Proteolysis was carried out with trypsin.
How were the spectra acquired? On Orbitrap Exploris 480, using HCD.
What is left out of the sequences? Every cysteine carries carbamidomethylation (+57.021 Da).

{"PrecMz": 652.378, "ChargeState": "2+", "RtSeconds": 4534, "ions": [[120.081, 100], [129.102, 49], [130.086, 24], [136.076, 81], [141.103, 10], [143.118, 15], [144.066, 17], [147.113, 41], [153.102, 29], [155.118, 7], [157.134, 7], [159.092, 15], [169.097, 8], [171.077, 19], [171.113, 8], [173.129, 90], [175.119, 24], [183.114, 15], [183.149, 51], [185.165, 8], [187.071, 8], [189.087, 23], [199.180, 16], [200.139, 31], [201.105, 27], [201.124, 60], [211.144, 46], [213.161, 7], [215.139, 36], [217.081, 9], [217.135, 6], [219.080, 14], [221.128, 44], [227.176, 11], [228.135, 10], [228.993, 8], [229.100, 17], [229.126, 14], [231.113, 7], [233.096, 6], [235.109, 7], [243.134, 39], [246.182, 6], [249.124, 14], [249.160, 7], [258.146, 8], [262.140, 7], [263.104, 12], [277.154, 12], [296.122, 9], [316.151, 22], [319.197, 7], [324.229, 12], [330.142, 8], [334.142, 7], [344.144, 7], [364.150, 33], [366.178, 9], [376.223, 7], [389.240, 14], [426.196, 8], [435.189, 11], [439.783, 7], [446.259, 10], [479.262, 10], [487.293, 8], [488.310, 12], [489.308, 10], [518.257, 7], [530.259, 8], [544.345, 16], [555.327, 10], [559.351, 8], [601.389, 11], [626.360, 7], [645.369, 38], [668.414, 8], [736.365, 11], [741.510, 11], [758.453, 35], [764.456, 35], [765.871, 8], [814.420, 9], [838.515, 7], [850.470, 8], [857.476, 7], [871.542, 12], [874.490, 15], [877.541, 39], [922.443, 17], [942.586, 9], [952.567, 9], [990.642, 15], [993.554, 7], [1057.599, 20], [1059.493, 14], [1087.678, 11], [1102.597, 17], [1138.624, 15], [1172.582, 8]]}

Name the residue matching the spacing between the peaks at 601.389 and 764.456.
Difference 163.067, in line with tyrosine (Y) (residue mass 163.063).

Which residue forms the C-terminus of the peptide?
Lysine, written K.

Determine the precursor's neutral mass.
In daltons, 1302.741, from (m/z − 1.00728) × 2.

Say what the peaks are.
147.113 y_1, 389.240 y_3, 488.310 y_4, 601.389 y_5, 764.456 y_6, 877.541 y_7, 1087.678 y_9, 544.345 y_9²⁺, 217.081 b_2, 129.102 y_1-H2O, 130.086 y_1-NH3, 258.146 y_2-H2O, 296.122 b_3-H2O, 189.087 a_2, 136.076 imm Y

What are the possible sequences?
DTPLIYIVLEK (high, 99%)

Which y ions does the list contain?
y1, y3, y4, y5, y6, y7 and y9.

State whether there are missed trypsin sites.
Zero missed sites.

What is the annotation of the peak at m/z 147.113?
The peak at m/z 147.113 belongs to y_1, i.e. the last residue (K), charge 1+.

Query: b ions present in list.
b2.